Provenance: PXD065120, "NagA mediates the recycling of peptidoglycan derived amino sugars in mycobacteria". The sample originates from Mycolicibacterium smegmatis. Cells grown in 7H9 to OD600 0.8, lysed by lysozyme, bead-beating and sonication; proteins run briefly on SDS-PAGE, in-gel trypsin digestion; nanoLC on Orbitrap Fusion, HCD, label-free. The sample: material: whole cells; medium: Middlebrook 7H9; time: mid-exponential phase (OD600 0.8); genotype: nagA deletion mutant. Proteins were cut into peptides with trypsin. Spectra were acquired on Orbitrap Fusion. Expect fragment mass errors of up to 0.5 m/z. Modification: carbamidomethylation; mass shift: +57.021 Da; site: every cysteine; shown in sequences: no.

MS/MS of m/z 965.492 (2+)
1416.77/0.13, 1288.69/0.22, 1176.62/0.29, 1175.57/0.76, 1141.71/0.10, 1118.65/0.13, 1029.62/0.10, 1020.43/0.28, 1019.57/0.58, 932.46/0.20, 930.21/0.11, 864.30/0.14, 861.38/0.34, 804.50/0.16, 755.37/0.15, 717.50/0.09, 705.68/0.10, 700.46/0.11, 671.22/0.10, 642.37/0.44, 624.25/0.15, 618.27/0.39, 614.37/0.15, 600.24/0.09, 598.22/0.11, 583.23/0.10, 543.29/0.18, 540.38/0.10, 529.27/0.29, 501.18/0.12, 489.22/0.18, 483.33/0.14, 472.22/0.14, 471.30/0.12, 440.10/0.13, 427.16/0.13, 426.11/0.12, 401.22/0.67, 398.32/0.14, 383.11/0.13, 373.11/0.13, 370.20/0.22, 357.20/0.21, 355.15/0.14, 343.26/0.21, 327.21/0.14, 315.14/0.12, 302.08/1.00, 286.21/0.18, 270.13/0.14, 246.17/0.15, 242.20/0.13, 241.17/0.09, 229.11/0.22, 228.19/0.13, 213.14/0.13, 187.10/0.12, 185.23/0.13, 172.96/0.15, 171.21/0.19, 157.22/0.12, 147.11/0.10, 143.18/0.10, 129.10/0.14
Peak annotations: {"y1 +K": 147.11, "y2 +V": 246.17, "y4 +QD": 489.22, "y5 +E": 618.27, "y6 +V": 717.50, "y7 +S": 804.50, "y8 +G": 861.38, "y9 +A": 932.46, "y10 +S": 1019.57, "y11 +V": 1118.65, "y12 +G": 1175.57, "y13 +I": 1288.69, "y15 +GA": 1416.77, "b2 +DG": 172.96, "b3 +E": 302.08, "b4 +V": 401.22, "b7 +IGA": 642.37, "b8 +I": 755.37, "y1-H2O": 129.10, "y2-H2O": 228.19, "y2-NH3": 229.11, "y4-NH3": 472.22, "y5-H2O": 600.24, "b4-H2O": 383.11, "b7-H2O": 624.25, "a4": 373.11, "a6": 543.29, "a7": 614.37, "y10 iso1": 1020.43, "y12 iso1": 1176.62}
Possible peptides: {"DGEVIGAIGVSAGSVEQDVK": "99%"}
Mods: none; Formula: C81H136N22O32; Explained intensity: 63%; Species: Mycolicibacterium smegmatis; Measured neutral mass: 1928.969 Da; Stretches of unproven order: D1-G2, G6-A7, Q17-D18